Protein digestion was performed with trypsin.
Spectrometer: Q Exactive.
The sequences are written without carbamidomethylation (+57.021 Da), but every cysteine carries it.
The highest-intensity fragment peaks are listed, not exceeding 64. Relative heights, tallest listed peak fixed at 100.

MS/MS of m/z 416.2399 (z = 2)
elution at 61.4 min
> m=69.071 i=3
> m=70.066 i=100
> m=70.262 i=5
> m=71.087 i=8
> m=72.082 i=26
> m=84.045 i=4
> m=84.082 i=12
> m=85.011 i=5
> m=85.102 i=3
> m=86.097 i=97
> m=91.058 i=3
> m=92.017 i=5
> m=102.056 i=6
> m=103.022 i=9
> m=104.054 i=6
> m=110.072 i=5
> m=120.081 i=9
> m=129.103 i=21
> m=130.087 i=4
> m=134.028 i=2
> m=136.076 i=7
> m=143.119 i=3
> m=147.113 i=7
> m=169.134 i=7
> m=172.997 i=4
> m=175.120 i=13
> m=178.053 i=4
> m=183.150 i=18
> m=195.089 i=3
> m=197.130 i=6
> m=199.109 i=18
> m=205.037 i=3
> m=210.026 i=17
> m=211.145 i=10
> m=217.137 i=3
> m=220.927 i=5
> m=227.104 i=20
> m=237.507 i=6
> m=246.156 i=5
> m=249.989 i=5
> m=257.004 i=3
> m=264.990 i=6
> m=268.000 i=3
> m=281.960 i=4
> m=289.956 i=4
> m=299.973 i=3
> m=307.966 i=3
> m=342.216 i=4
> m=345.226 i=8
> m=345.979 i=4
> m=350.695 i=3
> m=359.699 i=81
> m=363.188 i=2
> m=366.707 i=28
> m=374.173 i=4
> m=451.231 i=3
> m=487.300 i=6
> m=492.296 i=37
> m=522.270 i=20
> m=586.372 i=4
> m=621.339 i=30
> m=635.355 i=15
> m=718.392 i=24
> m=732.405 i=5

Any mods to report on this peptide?
No, none.

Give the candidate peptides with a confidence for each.
IPEFVAR [99%]

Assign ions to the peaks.
175.120 → y1
246.156 → y2
345.226 → y3
492.296 → y4
621.339 → y5
718.392 → y6
359.699 → y6(2+)
211.145 → b2
350.695 → y6-H2O(2+)
183.150 → a2
199.109 → int PE-CO
227.104 → int PE
374.173 → int PEF
70.066 → Imm-P
72.082 → Imm-V
84.045 → Imm-E-H2O
86.097 → Imm-L/I
102.056 → Imm-E
120.081 → Imm-F

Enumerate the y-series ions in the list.
y1, y2, y3, y4, y5 and y6.

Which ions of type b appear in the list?
b2.